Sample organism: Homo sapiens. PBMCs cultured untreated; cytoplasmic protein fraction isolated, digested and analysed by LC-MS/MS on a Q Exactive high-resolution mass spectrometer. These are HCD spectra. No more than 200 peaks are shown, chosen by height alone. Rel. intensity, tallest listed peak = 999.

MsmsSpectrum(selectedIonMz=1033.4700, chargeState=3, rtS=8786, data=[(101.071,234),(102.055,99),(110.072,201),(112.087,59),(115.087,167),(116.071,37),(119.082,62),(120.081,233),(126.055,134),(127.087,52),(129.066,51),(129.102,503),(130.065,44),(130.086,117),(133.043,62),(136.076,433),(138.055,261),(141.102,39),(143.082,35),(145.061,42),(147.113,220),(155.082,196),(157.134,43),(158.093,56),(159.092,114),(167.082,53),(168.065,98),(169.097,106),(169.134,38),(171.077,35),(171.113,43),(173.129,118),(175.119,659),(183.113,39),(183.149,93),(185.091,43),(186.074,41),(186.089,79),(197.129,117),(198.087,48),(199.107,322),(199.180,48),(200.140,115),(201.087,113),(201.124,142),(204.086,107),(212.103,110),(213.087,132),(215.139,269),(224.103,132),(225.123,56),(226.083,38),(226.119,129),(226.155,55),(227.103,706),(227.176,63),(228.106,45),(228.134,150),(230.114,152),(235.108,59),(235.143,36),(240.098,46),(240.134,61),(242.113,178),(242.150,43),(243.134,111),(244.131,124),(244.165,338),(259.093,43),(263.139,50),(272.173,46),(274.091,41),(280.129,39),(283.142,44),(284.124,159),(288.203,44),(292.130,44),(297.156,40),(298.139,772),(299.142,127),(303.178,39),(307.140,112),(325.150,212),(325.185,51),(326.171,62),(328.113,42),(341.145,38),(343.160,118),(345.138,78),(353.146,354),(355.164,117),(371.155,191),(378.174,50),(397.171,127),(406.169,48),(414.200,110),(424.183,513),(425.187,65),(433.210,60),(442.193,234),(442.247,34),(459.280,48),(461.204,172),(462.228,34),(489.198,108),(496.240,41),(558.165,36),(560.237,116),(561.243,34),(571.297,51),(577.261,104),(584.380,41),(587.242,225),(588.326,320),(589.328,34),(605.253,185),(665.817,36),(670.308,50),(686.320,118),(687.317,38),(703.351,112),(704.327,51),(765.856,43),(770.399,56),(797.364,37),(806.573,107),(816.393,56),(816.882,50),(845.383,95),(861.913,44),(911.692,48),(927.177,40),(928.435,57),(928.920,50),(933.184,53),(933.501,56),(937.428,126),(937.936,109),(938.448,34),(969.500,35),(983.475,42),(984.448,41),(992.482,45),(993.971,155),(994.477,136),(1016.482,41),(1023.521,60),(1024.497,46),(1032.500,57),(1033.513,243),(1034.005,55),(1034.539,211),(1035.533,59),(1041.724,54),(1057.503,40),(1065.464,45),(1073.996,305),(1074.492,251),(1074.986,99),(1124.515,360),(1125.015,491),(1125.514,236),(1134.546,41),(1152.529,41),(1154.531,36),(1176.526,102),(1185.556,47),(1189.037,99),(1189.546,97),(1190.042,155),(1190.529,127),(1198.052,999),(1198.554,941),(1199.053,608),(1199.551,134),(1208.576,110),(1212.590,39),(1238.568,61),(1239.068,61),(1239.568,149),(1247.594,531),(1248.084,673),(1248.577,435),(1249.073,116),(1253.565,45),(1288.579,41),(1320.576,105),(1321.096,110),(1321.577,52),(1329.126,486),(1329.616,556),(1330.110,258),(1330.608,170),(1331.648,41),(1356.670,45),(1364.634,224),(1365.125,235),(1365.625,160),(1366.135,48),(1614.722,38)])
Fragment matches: 175.119 is y1 +R | 459.280 is y3 +QR | 588.326 is y4 +E | 703.351 is y5 +D | 665.817 is y10++ | 765.856 is y12++ +AE | 816.393 is y13++ +T | 937.428 is y15++ +NQ | 993.971 is y16++ +I | 1073.996 is y17++ +C[Carbamidomethyl] | 1124.515 is y18++ +T | 1198.052 is y19++ +F | 1247.594 is y20++ +V | 1329.126 is y21++ +Y | 1364.634 is y22++ +A | 145.061 is b2 +SG | 242.113 is b3 +P | 371.155 is b4 +E | 442.193 is b5 +A | 605.253 is b6 +Y | 704.327 is b7 +V | 158.093 is y1-NH3 | 442.247 is y3-NH3 | 571.297 is y4-NH3 | 928.435 is y7-NH3 | 1057.503 is y8-NH3 | 1185.556 is y9-NH3 | 1614.722 is y13-NH3 | 928.920 is y15-NH3++ | 1065.464 is y17-NH3++ | 1189.037 is y19-H2O++ | 1238.568 is y20-H2O++ | 224.103 is b3-H2O | 353.146 is b4-H2O | 424.183 is b5-H2O | 587.242 is b6-H2O | 686.320 is b7-H2O | 343.160 is a4 | 414.200 is a5 | 577.261 is a6 | 127.087 is int(GP-CO) | 155.082 is int(GP) | 199.107 is int(PE-CO) | 200.140 is int(IN-CO) | 201.087 is int(EA) | 212.103 is int(QT-H2O) | 215.139 is int(EL-CO) | 225.123 is int(EL-H2O) | 227.103 is int(PE) | 228.134 is int(IN) | 230.114 is int(QT) | 235.108 is int(AY) | 235.143 is int(YV-CO) | 243.134 is int(EL) | 263.139 is int(YV) | 280.129 is int(PEA-H2O) | 284.124 is int(GPE) | 298.139 is int(PEA) | 355.164 is int(GPEA) | 461.204 is int(PEAY) | 101.071 is immonium Q | 102.055 is immonium E | 112.087 is immonium R-NH3 | 120.081 is immonium F | 133.043 is immonium C(cam) | 136.076 is immonium Y | 228.106 is int(PE) iso1 | 299.142 is int(PEA) iso1 | 425.187 is b5-H2O iso1 | 589.328 is y4 iso1 | 937.936 is y15++ iso1 | 994.477 is y16++ iso1 | 1074.492 is y17++ iso1 | 1074.986 is y17++ iso2 | 1125.015 is y18++ iso1 | 1125.514 is y18++ iso2 | 1189.546 is y19-H2O++ iso1 | 1190.042 is y19-H2O++ iso2 | 1198.554 is y19++ iso1 | 1199.053 is y19++ iso2 | 1199.551 is y19++ iso3 | 1239.068 is y20-H2O++ iso1 | 1239.568 is y20-H2O++ iso2 | 1329.616 is y21++ iso1 | 1330.110 is y21++ iso2 | 1330.608 is y21++ iso3 | 1365.125 is y22++ iso1 | 1365.625 is y22++ iso2 | 1366.135 is y22++ iso3
Ranked matches:
1) SGPEAYVFTC[Carbamidomethyl]INQTAEQQELEDEQRR	90%
Modified residues: carbamidomethylation on C10; Formula: C129H200N38O49S; Theoretical neutral mass: 3097.4047 Da; Mass error: -5.3 ppm; Precursor neutral mass: 3097.388 Da